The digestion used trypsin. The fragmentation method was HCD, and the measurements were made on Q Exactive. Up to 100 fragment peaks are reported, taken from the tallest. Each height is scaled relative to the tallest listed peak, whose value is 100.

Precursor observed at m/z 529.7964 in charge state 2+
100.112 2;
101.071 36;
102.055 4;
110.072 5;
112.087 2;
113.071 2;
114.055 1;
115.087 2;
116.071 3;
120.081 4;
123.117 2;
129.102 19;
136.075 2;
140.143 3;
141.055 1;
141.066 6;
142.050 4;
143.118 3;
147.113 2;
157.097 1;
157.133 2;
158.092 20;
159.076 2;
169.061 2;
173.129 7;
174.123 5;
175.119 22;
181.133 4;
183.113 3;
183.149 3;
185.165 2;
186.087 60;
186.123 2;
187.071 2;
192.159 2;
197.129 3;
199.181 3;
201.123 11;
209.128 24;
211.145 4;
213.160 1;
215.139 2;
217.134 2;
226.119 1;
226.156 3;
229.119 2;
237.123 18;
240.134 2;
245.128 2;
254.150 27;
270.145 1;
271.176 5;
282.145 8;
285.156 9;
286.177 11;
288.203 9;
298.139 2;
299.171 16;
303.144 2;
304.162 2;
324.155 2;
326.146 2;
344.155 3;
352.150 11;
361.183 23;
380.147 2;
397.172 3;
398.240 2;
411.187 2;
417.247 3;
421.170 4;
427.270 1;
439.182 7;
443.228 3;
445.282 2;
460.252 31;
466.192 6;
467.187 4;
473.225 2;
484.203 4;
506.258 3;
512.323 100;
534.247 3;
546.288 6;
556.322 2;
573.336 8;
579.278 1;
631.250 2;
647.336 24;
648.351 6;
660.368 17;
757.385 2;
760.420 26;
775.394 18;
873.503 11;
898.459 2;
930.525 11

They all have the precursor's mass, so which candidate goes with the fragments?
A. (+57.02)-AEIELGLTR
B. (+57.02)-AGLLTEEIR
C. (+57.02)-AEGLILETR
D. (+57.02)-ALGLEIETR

B ((+57.02)-AGLLTEEIR). Per candidate, the matched b and y ions number 2 for A, 10 for B, 2 for C and 5 for D.

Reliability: 85%
Fragment ions:
m/z 101.071: a1
m/z 102.055: immonium E
m/z 112.087: immonium R-NH3
m/z 158.092: a2
m/z 175.119: y1
m/z 186.087: b2
m/z 271.176: a3
m/z 288.203: y2
m/z 299.171: b3
m/z 417.247: y3
m/z 473.225: internal LTEE
m/z 546.288: y4
m/z 647.336: y5
m/z 760.420: y6
m/z 873.503: y7
m/z 930.525: y8